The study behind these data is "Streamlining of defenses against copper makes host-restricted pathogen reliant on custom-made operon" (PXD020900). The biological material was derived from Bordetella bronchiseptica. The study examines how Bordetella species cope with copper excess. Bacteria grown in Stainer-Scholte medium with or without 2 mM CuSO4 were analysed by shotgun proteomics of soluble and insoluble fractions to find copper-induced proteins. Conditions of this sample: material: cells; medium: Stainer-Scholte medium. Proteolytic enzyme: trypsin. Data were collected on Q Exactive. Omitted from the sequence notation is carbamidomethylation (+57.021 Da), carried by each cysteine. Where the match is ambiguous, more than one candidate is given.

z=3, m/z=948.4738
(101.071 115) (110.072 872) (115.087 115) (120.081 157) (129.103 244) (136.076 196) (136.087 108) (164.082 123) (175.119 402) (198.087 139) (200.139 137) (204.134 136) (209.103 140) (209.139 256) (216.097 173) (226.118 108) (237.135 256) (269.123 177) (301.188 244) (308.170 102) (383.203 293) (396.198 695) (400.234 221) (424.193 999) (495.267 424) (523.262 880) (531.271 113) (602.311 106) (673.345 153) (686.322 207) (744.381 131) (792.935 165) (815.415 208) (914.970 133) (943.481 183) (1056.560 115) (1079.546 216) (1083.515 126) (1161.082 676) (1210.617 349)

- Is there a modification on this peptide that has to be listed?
  No, none.

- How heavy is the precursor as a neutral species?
  2842.400 Da. Working: subtract the proton mass 1.00728 from the m/z, then multiply by 3.

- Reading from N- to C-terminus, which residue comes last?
  That is arginine (R).

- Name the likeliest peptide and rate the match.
  AGSAHVYTLDEDRTGTLLQAAAAMPQR
Confidence in the match: high

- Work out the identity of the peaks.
  101.071 (a(2)) | 110.072 (immonium H) | 136.076 (immonium Y) | 175.119 (y(1)) | 198.087 (b(3)-H2O) | 209.103 (internal-AH) | 209.139 (internal-HV-CO) | 216.097 (b(3)) | 226.118 (internal-PQ) | 237.135 (internal-HV) | 269.123 (b(4)-H2O) | 308.170 (internal-AHV) | 383.203 (y(3)-NH3) | 396.198 (a(5)) | 400.234 (y(3)) | 424.193 (b(5)) | 495.267 (a(6)) | 523.262 (b(6)) | 531.271 (y(4)) | 602.311 (y(5)) | 673.345 (y(6)) | 686.322 (b(7)) | 744.381 (y(7)) | 792.935 (y(15)²⁺) | 815.415 (y(8)) | 914.970 (y(17)²⁺) | 943.481 (y(9)) | 1056.560 (y(10)) | 1079.546 (y(20)²⁺) | 1161.082 (y(21)²⁺) | 1210.617 (y(22)²⁺)

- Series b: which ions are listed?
  b3, b5, b6 and b7.

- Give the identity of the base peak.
  Identity of m/z 424.193: b(5) - the first 5 residues (AGSAH), charge 1+.

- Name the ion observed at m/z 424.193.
  m/z 424.193 represents b(5), namely the first 5 residues (AGSAH), charge 1+.